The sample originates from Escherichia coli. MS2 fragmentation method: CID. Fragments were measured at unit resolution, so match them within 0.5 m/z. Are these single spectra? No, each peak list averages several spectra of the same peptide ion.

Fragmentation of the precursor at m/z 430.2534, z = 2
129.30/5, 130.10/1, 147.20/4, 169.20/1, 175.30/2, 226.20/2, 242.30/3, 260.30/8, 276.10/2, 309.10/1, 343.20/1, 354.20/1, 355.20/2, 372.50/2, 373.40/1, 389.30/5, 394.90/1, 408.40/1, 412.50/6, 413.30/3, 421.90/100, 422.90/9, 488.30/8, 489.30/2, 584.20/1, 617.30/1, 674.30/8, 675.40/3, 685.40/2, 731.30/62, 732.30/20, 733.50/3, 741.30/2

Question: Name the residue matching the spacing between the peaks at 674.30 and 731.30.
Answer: The gap amounts to 57.00; the matching residue is glycine (G) at residue mass 57.02.

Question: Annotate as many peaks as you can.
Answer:
355.20	b4-NH3
389.30	y3
488.30	y4
489.30	y4+i
674.30	y6
675.40	y6+i
685.40	b7
731.30	y7
732.30	y7+i

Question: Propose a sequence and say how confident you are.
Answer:
  KGGEVLTR (confidence 99%)

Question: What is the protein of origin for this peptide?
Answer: Aerobic glycerol-3-phosphate dehydrogenase (glpD, P13035), residues 162 to 169.

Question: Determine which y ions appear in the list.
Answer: y3, y4, y6 and y7.

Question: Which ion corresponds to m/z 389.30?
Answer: m/z 389.30 is identified as y3, representing the last 3 residues (LTR), charge 1+.